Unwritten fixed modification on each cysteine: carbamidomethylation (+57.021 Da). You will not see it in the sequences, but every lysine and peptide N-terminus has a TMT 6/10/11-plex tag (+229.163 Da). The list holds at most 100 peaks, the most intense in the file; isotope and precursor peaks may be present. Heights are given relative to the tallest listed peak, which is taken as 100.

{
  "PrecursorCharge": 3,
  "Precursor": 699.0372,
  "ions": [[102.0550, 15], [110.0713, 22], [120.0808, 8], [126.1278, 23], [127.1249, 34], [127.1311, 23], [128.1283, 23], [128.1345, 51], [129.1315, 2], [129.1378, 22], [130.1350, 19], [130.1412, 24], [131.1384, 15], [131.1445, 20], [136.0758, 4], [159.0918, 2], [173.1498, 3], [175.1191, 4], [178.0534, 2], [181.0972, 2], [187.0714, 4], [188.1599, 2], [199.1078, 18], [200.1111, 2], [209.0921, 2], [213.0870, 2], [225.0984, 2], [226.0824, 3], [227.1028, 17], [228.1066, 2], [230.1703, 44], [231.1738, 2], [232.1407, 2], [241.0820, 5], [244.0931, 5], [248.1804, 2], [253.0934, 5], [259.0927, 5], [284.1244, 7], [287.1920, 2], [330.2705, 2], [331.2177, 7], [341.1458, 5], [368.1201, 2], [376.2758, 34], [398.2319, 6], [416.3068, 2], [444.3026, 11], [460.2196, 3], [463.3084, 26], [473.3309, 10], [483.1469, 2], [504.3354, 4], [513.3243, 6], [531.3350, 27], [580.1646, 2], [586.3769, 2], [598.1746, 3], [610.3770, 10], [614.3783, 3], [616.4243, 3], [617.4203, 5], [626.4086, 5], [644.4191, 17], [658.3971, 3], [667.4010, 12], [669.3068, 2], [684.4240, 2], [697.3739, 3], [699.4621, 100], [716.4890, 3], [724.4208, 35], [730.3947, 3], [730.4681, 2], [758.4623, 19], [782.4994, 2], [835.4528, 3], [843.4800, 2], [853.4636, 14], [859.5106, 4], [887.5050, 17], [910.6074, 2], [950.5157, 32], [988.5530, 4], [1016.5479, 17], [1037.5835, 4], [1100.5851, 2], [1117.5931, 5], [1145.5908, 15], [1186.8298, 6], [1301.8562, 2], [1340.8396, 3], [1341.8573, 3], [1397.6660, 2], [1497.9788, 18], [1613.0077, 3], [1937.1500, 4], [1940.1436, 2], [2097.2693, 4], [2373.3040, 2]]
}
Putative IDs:
1. TLSINEEEPEGGFSK (almost certain, 99%)
Modifications: only the fixed ones
Chemical formula: C86[13C]8H149N19[15N]2O32
Backbone bonds with an ion: 14 of 14
Identified fragments: 376.2758 = y1+, 463.3084 = y2+, 610.3770 = y3+, 667.4010 = y4+, 724.4208 = y5+, 853.4636 = y6+, 950.5157 = y7+, 331.2177 = b1+, 444.3026 = b2+, 531.3350 = b3+, 644.4191 = b4+, 758.4623 = b5+, 887.5050 = b6+, 1016.5479 = b7+, 1145.5908 = b8+, 835.4528 = y6-H2O+, 513.3243 = b3-H2O+, 626.4086 = b4-H2O+, 416.3068 = a2+, 616.4243 = a4+, 730.4681 = a5+, 859.5106 = a6+, 988.5530 = a7+, 1117.5931 = a8+, 187.0714 = internal EG, 199.1078 = internal EP-CO, 209.0921 = internal EP-H2O, 226.0824 = internal NE-H2O, 227.1028 = internal EP, 241.0820 = internal EE-H2O, 244.0931 = internal NE, 259.0927 = internal EE, 284.1244 = internal PEG, 341.1458 = internal PEGG, 102.0550 = immonium E, 120.0808 = immonium F, 230.1703 = intact tag, 126.1278 = reporter ion, 127.1249 = reporter ion, 127.1311 = reporter ion, 128.1283 = reporter ion, 128.1345 = reporter ion, 129.1315 = reporter ion, 129.1378 = reporter ion, 130.1350 = reporter ion, 130.1412 = reporter ion, 131.1384 = reporter ion, 131.1445 = reporter ion, 200.1111 = internal EP-CO 13C, 228.1066 = internal EP 13C, 231.1738 = intact tag 13C

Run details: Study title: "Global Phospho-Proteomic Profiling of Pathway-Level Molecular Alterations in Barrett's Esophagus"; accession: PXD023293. Sample source (organism): Homo sapiens. Experimental condition: material: esophageal biopsy; multiplexed: Barrett's esophagus, paired adjacent normal and non-Barrett's control biopsies. Peptides were generated by digestion with trypsin. The mass spectrometer used for acquisition was Q Exactive HF-X. These are deconvoluted peaks, so an ion of higher charge, the precursor included, can appear at its 1+ m/z.